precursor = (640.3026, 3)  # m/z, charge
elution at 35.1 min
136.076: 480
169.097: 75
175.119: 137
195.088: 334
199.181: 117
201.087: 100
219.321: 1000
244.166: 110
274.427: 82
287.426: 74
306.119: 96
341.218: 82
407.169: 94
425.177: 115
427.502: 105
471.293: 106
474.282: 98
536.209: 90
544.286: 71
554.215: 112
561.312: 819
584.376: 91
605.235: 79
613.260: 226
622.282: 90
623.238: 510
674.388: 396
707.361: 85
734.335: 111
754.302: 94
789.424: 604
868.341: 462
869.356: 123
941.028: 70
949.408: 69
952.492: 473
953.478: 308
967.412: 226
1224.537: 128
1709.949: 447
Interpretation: GEHTEAEGGVYDISNK(cam)R 75%
Matched peaks:
y1: 175.119
y3: 474.282
y4: 561.312
y5: 674.388
y6: 789.424
y7: 952.492
b4: 425.177
b5: 554.215
b7: 754.302
b9: 868.341
b10: 967.412
y4-NH3: 544.286
b3-H2O: 306.119
b4-H2O: 407.169
b5-H2O: 536.209
b10-H2O: 949.408
internal-EA: 201.087
imm Y: 136.076

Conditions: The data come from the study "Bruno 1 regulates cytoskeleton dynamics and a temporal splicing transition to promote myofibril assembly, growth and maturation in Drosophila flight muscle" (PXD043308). Source species: Drosophila melanogaster. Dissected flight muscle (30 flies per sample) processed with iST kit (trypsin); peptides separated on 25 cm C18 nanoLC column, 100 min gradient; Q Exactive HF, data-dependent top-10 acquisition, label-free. The sample: material: flight muscle. enzyme=trypsin. Instrument = Q Exactive HF; fragmentation = HCD.